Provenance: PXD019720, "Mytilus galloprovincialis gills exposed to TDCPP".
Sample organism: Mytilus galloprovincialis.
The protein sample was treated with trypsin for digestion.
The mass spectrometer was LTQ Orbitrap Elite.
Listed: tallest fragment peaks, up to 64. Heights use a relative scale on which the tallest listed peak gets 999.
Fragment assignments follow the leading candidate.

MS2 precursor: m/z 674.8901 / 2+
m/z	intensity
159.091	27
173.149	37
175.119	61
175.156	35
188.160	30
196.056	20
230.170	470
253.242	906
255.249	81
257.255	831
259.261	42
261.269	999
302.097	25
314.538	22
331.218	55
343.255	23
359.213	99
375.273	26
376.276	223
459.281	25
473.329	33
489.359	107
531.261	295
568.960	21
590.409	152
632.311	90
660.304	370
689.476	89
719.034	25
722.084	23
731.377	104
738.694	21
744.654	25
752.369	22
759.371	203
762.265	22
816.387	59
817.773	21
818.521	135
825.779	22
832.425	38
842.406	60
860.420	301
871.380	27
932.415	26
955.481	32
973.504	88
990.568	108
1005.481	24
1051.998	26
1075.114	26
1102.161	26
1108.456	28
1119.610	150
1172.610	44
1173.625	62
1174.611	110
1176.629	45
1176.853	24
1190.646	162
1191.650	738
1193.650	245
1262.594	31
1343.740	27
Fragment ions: y1 +K[TMT6plex] 376.28 | y2 +I 489.36 | y3 +T 590.41 | y4 +V 689.48 | y5 +E 818.52 | y7 +GD 990.57 | b1 +[TMT6plex]-E 359.21 | b3 +GD 531.26 | b4 +E 660.30 | b5 +V 759.37 | b6 +T 860.42 | b7 +I 973.50 | b6-H2O 842.41 | a1 331.22 | a4 632.31 | a5 731.38 | a6 832.43 | internal-GDE 302.10 | tag ion 230.17
Peptide call: [TMT6plex]-EGDEVTIK[TMT6plex] (prob. 0.99)
Modified residues: a TMT 6/10/11-plex tag on the N-terminus and a TMT 6/10/11-plex tag on K8
Formula: C53[13C]8H103N11[15N]2O20
Calculated mass: 1347.7651 Da
Error: +0.4 ppm
Matched intensity: 36%
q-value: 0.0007
Source protein: SCO-spondin (MGAL_10B040589, A0A8B6DPQ0)
Residues: 1061-1068
Taxon: Mytilus galloprovincialis
Neutral mass: 1347.766 Da